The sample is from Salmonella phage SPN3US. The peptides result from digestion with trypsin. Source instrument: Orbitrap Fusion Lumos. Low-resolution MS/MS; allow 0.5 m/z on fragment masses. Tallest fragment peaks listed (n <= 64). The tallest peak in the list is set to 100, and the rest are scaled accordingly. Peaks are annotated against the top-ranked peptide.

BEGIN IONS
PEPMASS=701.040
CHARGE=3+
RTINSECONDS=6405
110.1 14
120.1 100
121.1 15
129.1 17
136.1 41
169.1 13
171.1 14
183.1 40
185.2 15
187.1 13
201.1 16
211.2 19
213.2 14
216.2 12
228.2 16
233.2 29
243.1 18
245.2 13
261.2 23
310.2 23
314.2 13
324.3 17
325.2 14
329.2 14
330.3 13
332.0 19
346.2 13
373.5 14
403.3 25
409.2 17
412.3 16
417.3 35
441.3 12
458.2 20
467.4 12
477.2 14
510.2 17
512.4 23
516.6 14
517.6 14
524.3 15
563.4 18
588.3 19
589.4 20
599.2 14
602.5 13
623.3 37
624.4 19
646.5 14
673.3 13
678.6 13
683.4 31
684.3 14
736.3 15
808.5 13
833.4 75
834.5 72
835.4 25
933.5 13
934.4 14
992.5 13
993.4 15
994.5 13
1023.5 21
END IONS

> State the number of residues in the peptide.
19 amino acid residues.

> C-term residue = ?
Lysine, i.e. K.

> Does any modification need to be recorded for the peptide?
No modifications to list.

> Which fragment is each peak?
y2: 310.2
y4: 510.2
y5: 623.3
y7: 833.4
y7²⁺: 417.3
b2: 261.2
b6: 589.4
y1-H2O: 129.1
b2-H2O: 243.1
a2: 233.2
y12²⁺ or b13²⁺: 683.4
b7 or y6: 736.3
imm F: 120.1
imm Y: 136.1
y5 M+1: 624.4

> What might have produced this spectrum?
1. IFAEGAFSQAFVPILAEYK (confidence 99%)

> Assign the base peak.
Ion imm F is the peak at m/z 120.1: the immonium ion of phenylalanine.